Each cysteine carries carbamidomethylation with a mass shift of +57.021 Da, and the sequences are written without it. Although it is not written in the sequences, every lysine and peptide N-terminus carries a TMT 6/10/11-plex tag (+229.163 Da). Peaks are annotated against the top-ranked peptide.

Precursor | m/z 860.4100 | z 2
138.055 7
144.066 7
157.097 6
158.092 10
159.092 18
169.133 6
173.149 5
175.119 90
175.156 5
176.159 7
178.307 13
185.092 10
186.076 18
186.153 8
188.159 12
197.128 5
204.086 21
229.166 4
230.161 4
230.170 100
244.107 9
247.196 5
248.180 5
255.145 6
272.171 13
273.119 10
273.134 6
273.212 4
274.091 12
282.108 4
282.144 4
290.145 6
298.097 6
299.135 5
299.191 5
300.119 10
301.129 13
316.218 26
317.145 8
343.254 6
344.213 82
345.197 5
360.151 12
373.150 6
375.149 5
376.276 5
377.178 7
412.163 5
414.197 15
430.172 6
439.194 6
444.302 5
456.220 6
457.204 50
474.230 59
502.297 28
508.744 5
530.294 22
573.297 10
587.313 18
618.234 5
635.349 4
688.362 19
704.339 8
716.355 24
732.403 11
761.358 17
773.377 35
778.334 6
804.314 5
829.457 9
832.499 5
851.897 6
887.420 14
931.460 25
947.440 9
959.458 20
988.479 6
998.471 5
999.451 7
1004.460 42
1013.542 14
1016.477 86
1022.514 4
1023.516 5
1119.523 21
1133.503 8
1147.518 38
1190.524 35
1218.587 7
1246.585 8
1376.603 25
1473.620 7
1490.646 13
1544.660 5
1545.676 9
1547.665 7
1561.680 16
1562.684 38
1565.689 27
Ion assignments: 175.119 y1+ +R, 290.145 y2+ +D, 377.178 y3+ +S, 474.230 y4+ +P, 573.297 y5+ +V, 704.339 y6+ +M, 761.358 y7+ +G, 947.440 y8+ +W, 1004.460 y9+ +G, 1133.503 y10+ +E, 1190.524 y11+ +G, 1376.603 y12+ +W, 344.213 b1+ +N, 530.294 b2+ +W, 587.313 b3+ +G, 716.355 b4+ +E, 773.377 b5+ +G, 959.458 b6+ +W, 1016.477 b7+ +G, 1147.518 b8+ +M, 1246.585 b9+ +V, 158.092 y1-NH3+, 273.119 y2-NH3+, 360.151 y3-NH3+, 456.220 y4-H2O+, 457.204 y4-NH3+, 998.471 b7-H2O+, 999.451 b7-NH3+, 316.218 a1+, 502.297 a2+, 688.362 a4+, 931.460 a6+, 988.479 a7+, 1119.523 a8+, 1218.587 a9+, 851.897 p-NH3++, 157.097 internal-PS-CO, 169.133 internal-VP-CO, 185.092 internal-PS, 197.128 internal-VP, 244.107 internal-WG, 282.108 internal-PSD-H2O, 300.119 internal-PSD, 301.129 internal-GWG, 373.150 internal-WGE, 375.149 internal-WGM, 430.172 internal-WGEG, 159.092 W immonium, 230.170 cleaved tag
Plausible peptides:
1) NWGEGWGMVPSDR: secure
PTMs: only the fixed ones
Molecular formula: C73[13C]4H111N20[15N]O22S
Theoretical neutral mass: 1718.8038 Da
Error: +1.0 ppm
Intensity explained: 71%
Backbone bonds with an ion: 12 of 12
Precursor neutral mass: 1718.805 Da

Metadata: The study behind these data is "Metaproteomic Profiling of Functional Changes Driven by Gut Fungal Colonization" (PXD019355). The sample comes from Mus musculus. The proteins were cleaved with trypsin. Acquisition details: instrument Orbitrap Fusion Lumos, fragmentation HCD.